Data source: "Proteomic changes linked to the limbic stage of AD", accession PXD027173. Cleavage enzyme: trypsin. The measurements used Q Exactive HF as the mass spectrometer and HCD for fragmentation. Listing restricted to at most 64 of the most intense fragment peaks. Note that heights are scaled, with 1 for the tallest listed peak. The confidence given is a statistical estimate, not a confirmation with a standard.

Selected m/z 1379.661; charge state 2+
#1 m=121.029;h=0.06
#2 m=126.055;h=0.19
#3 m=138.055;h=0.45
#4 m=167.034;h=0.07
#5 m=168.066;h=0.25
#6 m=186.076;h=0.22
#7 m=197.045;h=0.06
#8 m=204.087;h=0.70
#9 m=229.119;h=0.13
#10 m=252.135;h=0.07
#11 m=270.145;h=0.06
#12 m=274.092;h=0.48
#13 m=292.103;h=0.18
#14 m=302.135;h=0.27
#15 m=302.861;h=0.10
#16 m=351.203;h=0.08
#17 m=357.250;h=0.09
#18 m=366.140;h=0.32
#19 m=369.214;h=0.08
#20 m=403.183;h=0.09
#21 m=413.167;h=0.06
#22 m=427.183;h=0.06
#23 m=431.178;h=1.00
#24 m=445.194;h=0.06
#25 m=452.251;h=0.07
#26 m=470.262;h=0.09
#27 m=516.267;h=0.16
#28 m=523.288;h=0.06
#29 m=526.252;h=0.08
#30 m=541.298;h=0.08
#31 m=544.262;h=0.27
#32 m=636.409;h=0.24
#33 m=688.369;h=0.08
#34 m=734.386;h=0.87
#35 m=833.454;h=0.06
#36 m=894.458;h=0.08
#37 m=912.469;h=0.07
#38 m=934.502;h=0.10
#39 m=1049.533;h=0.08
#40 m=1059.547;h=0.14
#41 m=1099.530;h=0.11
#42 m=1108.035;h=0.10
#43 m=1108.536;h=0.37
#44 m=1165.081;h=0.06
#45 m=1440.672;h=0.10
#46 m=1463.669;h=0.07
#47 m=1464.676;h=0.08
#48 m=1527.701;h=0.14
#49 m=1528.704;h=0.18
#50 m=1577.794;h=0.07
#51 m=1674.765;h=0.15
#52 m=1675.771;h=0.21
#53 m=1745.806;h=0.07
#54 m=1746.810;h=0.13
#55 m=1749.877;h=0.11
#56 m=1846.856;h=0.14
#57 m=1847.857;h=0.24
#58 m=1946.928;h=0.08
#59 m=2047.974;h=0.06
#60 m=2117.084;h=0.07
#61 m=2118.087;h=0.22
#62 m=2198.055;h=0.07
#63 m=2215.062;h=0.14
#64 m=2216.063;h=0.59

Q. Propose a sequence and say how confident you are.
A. {"SDVEIPATVTAFSFEDDTVPLS[Phospho]PLK": "99%"}

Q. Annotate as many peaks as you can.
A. 252.14 (internal-PAT-H2O), 270.15 (internal-PAT), 302.14 (b3), 357.25 (y3), 369.21 (internal-PATV), 403.18 (a4), 413.17 (b4-H2O), 431.18 (b4), 470.26 (internal-PATVT), 516.27 (a5), 526.25 (b5-H2O), 541.30 (internal-PATVTA), 544.26 (b5), 636.41 (y6-H3PO4), 734.39 (y6), 833.45 (y7), 894.46 (b9-H2O), 912.47 (b9), 934.50 (y8), 1049.53 (y9), 1099.53 (y20-NH3^2), 1108.04 (y20^2), 1440.67 (y12), 1527.70 (y13), 1528.70 (y13 M+1), 1674.77 (y14), 1675.77 (y14 M+1), 1745.81 (y15), 1746.81 (y15 M+1), 1846.86 (y16), 1847.86 (y16 M+1), 2117.08 (y20-H3PO4), 2215.06 (y20)

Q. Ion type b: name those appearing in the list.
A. b3, b4, b5 and b9.